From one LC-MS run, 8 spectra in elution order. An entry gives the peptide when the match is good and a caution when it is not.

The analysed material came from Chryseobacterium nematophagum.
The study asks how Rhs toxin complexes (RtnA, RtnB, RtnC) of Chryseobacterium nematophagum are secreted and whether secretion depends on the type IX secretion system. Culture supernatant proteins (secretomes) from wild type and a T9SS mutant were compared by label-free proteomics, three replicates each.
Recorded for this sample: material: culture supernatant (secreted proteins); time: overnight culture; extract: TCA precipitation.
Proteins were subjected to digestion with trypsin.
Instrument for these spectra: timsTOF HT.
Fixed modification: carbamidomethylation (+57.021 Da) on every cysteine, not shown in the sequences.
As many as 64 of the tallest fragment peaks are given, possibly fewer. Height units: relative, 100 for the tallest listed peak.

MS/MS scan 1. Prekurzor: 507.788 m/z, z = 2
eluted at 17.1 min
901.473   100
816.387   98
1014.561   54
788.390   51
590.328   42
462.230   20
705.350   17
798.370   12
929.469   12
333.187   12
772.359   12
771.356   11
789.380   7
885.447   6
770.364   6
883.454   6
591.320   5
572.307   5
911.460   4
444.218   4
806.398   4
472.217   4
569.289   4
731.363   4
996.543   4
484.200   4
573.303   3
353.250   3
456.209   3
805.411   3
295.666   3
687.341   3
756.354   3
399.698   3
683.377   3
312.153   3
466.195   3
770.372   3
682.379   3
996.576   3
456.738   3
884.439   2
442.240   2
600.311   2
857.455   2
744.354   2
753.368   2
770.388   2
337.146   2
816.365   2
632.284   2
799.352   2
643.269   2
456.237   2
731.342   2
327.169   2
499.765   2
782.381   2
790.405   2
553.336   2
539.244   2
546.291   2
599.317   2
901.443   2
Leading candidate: unidentified

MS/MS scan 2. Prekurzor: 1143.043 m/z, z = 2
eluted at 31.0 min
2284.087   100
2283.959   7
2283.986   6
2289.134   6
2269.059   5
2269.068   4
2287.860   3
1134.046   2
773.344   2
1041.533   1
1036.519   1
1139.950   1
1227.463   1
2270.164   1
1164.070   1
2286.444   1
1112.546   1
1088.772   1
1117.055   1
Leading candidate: GHITTQ(+0.98)STTLNQTQYSFNSR
Conf.: 40%
Also possible: -
Assigned peaks: y6 (773.344) | b10 (1041.533) | prec-H2O++ (1134.046)

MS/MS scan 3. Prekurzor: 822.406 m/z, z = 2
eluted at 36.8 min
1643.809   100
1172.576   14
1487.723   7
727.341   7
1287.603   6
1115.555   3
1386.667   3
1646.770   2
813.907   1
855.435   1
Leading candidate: GVTVDGPYKPEYYR
Conf.: 99%
Also possible: -
Theoretical neutral mass: 1642.7991 Da
Peptide ends: one end was not made by the enzyme
Residues the ladder does not order: G1-V2, P7-Y8, P10-R14
Assigned peaks: y5 (727.341) | y6 (855.435) | y8 (1115.555) | y9 (1172.576) | y10 (1287.603) | y11 (1386.667) | y12 (1487.723) | prec (1643.809)

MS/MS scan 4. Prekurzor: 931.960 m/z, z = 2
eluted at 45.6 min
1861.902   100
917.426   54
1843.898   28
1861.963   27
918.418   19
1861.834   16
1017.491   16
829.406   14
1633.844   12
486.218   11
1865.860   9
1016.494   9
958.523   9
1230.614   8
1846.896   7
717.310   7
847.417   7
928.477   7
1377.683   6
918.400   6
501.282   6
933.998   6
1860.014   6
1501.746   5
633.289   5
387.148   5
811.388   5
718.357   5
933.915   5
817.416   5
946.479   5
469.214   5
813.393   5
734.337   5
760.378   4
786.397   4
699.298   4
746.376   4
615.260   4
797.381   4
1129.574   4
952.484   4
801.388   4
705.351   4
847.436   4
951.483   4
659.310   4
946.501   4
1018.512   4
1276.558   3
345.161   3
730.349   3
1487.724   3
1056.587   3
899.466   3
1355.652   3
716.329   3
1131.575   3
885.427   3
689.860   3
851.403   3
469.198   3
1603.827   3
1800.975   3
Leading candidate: QEQ(+0.98)VFTLVPDNESDLK
Conf.: 65%
Also possible: Q(+0.98)EQVFTLVPDNESDLK (20%)
Assigned peaks for the first candidate: y6 (705.351) | y8 (917.426) | y9 (1016.494) | y10 (1129.574) | y11 (1230.614) | y12 (1377.683) | b3 (387.148) | b4 (486.218) | b5 (633.289) | b6 (734.337) | b7 (847.417) | b8 (946.479) | b4-NH3 (469.198) | b6-H2O (716.329) | b6-NH3 (717.310) | b7-H2O (829.406) | b8-H2O (928.477)

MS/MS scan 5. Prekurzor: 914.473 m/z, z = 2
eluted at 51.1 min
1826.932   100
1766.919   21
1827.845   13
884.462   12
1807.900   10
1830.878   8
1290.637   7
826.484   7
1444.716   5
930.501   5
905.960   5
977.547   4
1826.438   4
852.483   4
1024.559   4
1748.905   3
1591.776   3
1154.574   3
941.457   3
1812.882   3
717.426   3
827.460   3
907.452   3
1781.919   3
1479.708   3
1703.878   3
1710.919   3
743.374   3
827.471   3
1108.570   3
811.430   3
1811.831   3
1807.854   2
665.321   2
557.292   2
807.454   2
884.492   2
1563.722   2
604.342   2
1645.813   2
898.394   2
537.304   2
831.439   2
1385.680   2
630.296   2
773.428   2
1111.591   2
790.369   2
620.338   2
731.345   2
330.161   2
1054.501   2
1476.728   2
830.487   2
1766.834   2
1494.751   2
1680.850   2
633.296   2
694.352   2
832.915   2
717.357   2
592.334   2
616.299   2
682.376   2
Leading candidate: N(+0.98)TLINYNNYITNLTR
Conf.: 60%
Also possible: -
Assigned peaks: y5 (604.342) | y6 (717.426) | y9 (1108.570) | y11 (1385.680) | b3 (330.161) | b5 (557.292) | prec-NH3++ (905.960)

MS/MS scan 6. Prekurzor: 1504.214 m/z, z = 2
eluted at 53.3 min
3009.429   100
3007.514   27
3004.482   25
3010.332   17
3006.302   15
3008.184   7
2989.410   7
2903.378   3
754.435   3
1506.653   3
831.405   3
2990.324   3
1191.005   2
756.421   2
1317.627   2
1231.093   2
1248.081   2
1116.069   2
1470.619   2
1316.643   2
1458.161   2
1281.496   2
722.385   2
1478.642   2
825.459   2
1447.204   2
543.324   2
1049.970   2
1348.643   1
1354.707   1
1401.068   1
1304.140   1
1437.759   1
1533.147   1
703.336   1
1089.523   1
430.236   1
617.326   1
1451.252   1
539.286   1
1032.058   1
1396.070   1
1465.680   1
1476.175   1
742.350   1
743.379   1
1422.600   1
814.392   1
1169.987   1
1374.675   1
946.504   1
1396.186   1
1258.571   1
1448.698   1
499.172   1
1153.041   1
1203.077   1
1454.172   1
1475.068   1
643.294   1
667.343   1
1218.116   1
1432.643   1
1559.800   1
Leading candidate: NFDGIGVGAPNGNYYNGTIEQ(+0.98)APNLPWK
Conf.: 40%
Also possible: NFDGIGVGAPN(+0.98)GNYYNGTIEQAPNLPWK (15%); NFDGIGVGAPNGNYYN(+0.98)GTIEQAPNLPWK (15%)
Assigned peaks for the first candidate: y4 (543.324) | y6 (754.435) | y7 (825.459) | y12 (1354.707) | y21++ (1153.041) | y23++ (1231.093) | y27++ (1447.204) | b7 (703.336) | b9 (831.405) | b8-H2O (742.350)

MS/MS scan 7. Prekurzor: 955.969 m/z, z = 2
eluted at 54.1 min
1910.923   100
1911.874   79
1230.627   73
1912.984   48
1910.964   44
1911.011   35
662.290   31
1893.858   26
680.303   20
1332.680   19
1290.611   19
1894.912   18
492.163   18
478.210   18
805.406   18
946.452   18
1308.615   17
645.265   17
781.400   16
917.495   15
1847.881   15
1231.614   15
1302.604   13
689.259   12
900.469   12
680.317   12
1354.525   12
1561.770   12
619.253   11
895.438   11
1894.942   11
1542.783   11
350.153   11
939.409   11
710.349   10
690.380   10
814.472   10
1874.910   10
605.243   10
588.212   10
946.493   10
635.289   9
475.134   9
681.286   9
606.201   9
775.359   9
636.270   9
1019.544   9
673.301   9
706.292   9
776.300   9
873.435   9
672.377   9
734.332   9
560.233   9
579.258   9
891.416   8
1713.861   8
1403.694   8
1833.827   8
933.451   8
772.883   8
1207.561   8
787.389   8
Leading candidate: WYQTTPDN(+0.98)LEAVMTLK
Conf.: 55%
Also possible: -
Assigned peaks: y9 (1019.544) | y11 (1231.614) | y12 (1332.680) | y14 (1561.770) | y14++ (781.400) | b2 (350.153) | b3 (478.210) | b4 (579.258) | b5 (680.303) | y14-NH3++ (772.883) | b5-H2O (662.290) | prec (1910.923)

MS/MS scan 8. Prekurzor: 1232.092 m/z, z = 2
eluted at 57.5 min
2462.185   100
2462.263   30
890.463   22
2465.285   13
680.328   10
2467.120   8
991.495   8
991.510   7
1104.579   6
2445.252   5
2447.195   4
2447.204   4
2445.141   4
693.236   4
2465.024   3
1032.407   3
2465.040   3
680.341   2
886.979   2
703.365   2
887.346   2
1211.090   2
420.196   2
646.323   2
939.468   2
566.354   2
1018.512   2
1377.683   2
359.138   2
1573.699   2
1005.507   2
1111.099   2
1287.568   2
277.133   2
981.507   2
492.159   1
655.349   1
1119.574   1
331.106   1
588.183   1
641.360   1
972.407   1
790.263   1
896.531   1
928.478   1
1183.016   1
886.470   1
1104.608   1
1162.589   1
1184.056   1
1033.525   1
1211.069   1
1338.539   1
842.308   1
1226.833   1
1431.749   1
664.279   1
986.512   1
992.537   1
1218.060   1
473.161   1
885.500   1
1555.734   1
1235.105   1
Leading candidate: SNSSDDSPLEN(+0.98)LVLTPLPDGTYK
Conf.: 80%
Also possible: SNSSDDSPLENLVLTPLPDGTYK isolated at M+1 (5%)
Assigned peaks for the first candidate: y6 (680.328) | y8 (890.463) | y9 (991.510) | y10 (1104.579) | y13 (1431.749) | b7 (693.236) | b10 (1032.407) | b15 (1573.699) | b5-H2O (473.161) | b6-H2O (588.183) | b15-H2O (1555.734)